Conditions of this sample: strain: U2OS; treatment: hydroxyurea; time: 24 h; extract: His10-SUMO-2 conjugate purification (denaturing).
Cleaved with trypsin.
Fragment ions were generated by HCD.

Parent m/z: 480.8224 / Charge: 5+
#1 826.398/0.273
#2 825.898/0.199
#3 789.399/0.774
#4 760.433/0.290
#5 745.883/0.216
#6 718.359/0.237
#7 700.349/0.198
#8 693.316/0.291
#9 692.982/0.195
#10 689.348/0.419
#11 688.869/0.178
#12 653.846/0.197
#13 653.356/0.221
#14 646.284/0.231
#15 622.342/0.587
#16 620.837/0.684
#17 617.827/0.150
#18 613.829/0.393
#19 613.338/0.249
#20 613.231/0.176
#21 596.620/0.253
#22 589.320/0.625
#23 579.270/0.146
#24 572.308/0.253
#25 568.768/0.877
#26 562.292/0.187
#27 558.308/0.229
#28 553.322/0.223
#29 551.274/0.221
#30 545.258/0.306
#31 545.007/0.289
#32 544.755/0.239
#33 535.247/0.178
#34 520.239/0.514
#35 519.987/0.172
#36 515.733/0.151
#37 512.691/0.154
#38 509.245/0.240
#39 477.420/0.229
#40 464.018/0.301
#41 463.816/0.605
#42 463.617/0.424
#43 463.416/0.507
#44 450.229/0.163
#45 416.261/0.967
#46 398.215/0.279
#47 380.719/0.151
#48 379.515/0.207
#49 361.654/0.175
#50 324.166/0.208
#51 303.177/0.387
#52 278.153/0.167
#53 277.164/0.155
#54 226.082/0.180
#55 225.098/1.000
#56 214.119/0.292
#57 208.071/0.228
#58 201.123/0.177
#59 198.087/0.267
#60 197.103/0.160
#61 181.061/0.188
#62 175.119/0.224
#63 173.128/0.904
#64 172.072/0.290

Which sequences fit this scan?
SHVC[+57.0215]EHC[+57.0215]NAAFRTNYHLQR, very high, 99%

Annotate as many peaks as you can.
y_1 175.119, a_2 197.103, b_2 225.098, y_4(2+) 277.164, y_2 303.177, b_3 324.166, y_3 416.261, y_18(5+) 463.416, y_18(5+) M+1 463.617, y_18(5+) M+2 463.816, y_18(5+) M+3 464.018, precursor-NH3(5+) 477.420, b_8(2+) 512.691, y_4 553.322, y_14(3+) 596.620, b_5 613.231, y_9(2+) 617.827, y_11(2+) 688.869, y_16(3+) 692.982, y_16(3+) M+1 693.316, y_12(2+) 745.883, y_13(2+) 825.898, y_13(2+) M+1 826.398